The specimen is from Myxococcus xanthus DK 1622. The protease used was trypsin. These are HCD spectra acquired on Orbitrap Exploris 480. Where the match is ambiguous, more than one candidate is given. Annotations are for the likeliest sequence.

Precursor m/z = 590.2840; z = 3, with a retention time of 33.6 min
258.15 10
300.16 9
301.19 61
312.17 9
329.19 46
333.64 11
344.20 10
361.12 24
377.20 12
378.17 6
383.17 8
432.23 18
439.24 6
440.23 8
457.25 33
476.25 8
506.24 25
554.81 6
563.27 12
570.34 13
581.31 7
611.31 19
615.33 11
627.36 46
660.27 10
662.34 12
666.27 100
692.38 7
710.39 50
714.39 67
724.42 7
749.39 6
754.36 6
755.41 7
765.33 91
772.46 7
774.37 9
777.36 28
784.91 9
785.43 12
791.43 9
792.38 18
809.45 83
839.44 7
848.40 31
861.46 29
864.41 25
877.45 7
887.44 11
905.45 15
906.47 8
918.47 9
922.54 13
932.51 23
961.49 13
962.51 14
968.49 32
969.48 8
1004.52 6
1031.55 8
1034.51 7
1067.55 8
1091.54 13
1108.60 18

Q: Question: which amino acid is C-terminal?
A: Arginine, R.

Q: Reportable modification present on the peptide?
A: Yep: carbamidomethylation on C12.

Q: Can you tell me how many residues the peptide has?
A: Number of residues: 16.

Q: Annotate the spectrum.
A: y5 666.27 | y6 765.33 | y7 864.41 | y4 506.24 | b8 792.38 | b9 905.45 | y10 1091.54 | y3 377.20 | y5^2 333.64 | b9-18 887.44 | y6^2 383.17 | a9 877.45 | y9 1034.51 | b10 1004.52

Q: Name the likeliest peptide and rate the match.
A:
#1 IAGWSYGGLVVC[+57.0215]EMAR - 0.90
Looks chimeric with: NDMLGEFTFSGIQPGR/3 at m/z 590.28, with y3 329.19 | b3 361.12 | y4 457.25 | y5 570.34 | y6 627.36 | y7 714.39 | y8 861.46 | y9 962.51